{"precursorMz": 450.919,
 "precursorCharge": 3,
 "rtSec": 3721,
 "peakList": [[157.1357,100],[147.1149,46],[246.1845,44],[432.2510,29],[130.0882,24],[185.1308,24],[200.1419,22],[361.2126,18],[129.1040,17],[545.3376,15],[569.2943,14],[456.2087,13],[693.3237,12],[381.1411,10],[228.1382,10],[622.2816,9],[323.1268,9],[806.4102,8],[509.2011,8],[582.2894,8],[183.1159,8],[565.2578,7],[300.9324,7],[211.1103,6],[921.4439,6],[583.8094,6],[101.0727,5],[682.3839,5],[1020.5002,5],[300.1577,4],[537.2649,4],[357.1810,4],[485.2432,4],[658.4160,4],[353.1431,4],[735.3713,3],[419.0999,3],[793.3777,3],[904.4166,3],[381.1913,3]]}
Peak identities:
ion	m/z
y1	147.11
y2	246.18
y3	361.21
y4	432.25
y5	545.34
y6	658.42
y10(2+)	583.81
b2	185.13
b5	565.26
b6	693.32
b7	806.41
y1-H2O	129.10
y1-NH3	130.09
a2	157.14
a5	537.26
int. LN-CO	200.14
int. LN	228.14
int. IAD	300.16
int. NIE(al)	381.14
int. NIE(al)Q	509.20
imm. Q	101.07
Possible identities:
- ALNIEQIIADVK plus an aluminium ion in place of three protons (+23.958 Da), site not determined (prob. 0.90)
Protein's organism: Carnobacterium divergens

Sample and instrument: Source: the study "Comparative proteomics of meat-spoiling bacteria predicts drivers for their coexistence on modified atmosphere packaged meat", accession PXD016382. Digest: trypsin. Fragmentation by HCD; spectra measured on Q Exactive HF-X.